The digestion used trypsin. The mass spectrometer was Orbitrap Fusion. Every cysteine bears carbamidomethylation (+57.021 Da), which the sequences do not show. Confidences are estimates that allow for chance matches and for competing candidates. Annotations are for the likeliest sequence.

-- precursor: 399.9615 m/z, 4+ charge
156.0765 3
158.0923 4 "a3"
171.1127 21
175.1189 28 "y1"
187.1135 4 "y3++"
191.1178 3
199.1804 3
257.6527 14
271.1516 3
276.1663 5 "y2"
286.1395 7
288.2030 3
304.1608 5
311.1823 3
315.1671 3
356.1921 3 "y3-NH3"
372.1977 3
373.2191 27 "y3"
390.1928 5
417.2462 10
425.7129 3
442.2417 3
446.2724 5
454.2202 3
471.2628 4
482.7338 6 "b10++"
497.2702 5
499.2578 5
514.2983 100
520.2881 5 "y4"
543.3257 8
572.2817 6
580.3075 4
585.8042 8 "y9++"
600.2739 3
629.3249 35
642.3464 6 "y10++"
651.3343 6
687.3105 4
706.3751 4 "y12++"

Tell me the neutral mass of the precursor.
Subtract 1.00728 from the m/z and multiply the result by 4: 1595.817 Da.

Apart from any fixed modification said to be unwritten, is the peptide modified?
Negative.

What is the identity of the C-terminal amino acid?
It is arginine (R).

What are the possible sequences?
GGAGALHRDELFPTR
Confidence: very high, 99%
Likely interfering peptide: GIDPLER (2+), giving b2 171.1127, b3 286.1395, y2 304.1608, y3 417.2462, y4 514.2983, y5 629.3249